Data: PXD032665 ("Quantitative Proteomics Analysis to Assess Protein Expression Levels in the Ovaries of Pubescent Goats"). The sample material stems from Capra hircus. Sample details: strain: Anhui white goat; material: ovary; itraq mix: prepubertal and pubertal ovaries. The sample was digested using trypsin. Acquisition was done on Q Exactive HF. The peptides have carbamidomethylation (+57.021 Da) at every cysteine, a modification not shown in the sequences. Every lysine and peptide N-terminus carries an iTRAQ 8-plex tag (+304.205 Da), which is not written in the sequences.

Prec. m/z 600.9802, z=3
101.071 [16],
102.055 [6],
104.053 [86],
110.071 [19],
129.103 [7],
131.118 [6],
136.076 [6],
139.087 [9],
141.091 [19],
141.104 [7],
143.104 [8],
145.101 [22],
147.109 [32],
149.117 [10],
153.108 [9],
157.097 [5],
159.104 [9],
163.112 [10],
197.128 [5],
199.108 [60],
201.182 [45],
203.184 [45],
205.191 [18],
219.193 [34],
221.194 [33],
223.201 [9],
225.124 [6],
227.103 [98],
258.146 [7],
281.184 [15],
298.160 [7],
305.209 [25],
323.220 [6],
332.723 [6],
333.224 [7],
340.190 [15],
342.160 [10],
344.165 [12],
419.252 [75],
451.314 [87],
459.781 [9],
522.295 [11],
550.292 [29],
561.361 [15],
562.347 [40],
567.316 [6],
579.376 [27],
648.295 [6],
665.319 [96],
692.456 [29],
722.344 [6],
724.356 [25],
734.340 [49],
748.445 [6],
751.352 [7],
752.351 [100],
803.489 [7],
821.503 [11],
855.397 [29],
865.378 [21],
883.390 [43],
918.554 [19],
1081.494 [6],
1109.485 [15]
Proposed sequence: NMDSMPELQK (very strong, 99%)
Formula: C62[13C]14H129N19[15N]2O24S2
Explained intensity: 68%
Backbone bonds with an ion: 9 of 9
Measured neutral mass: 1799.919 Da
Peak labels:
y1	451.314
y2	579.376
y3	692.456
y4	821.503
y5	918.554
y5++	459.781
b1	419.252
b2	550.292
b3	665.319
b4	752.351
b5	883.390
b7	1109.485
y2-H2O	561.361
y2-NH3	562.347
y4-H2O	803.489
b3-NH3	648.295
b4-H2O	734.340
b5-H2O	865.378
a2	522.295
a4	724.356
a5	855.397
a7	1081.494
internal-PE-CO	199.108
internal-PE	227.103
immonium Q	101.071
immonium E	102.055
immonium M	104.053
intact tag	305.209